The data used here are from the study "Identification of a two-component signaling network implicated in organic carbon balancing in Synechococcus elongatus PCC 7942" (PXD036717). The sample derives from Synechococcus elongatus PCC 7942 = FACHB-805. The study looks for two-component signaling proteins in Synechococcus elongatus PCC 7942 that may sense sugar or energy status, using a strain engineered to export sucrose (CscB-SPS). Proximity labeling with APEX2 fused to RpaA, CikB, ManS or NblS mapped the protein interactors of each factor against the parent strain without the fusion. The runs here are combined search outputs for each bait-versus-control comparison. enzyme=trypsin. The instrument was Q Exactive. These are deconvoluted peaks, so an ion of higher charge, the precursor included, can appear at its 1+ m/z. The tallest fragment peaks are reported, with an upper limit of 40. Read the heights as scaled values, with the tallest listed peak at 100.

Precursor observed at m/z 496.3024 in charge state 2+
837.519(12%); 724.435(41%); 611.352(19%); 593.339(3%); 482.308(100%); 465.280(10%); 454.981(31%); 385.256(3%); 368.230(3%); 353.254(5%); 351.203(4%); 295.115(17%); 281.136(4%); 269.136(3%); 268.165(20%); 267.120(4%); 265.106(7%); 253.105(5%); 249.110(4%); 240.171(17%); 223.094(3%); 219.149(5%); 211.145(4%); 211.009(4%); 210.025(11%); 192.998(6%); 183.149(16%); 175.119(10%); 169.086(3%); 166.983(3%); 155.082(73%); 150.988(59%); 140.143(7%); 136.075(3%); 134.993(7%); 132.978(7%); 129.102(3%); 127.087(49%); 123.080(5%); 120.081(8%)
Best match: GPILEPPIR 99%
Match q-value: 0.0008; Protein: Uroporphyrinogen decarboxylase (hemE, P16891); Residues: 97-105; Observed mass: 990.590 Da
Fragment ions: 127.087: a2, 155.082: b2, 175.119: y1, 183.149: internal-PI-28, 211.145: internal-PI, 240.171: a3, 268.165: b3, 368.230: y3-17, 385.256: y3, 465.280: y4-17, 482.308: y4, 593.339: y5-18, 611.352: y5, 724.435: y6, 837.519: y7